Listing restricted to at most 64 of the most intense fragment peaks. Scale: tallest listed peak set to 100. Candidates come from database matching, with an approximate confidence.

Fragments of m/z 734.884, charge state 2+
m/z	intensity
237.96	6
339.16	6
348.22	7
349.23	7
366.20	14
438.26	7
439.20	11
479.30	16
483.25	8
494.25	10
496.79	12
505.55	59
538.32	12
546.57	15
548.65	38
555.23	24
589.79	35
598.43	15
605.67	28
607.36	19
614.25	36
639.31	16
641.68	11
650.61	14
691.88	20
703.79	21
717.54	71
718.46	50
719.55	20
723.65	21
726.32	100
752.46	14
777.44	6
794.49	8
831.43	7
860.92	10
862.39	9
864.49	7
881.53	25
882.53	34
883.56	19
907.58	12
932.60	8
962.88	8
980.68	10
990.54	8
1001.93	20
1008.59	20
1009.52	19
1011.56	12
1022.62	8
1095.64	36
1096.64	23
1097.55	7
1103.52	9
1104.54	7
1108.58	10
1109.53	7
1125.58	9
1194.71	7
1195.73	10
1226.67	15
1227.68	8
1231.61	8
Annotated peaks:
mz,ion
237.96,y2
366.20,y3
479.30,y4
607.36,y5
882.53,y7
1011.56,y8
1125.58,y9
1226.67,y10
614.25,y10++
862.39,b7
990.54,b8
1103.52,b9
1231.61,b10
348.22,y3-H2O
349.23,y3-NH3
864.49,y7-H2O
1108.58,y9-NH3
726.32,p-H2O++
883.56,y7 iso1
1104.54,b9 iso1
1109.53,y9-NH3 iso1
1227.68,y10 iso1
What it could be:
  LETNEFQQLQSK[Label:2H(4)] (prob. 0.99)
Mods: a SILAC label on K12; Elemental formula: C63H97[2H]4N17O23; Matched intensity: 32%; Cleavages seen: 8 of 11; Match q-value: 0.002; Protein's organism: Homo sapiens; Precursor neutral mass: 1467.753 Da; Order not shown by the fragments: L1-E2, F6-Q7, S11-K12

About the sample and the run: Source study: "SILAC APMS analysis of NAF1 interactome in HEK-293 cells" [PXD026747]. Species sampled: Homo sapiens. The digestion used trypsin. Which instrument? LTQ Orbitrap Elite. The fragment scans are low resolution (about ±0.5 m/z).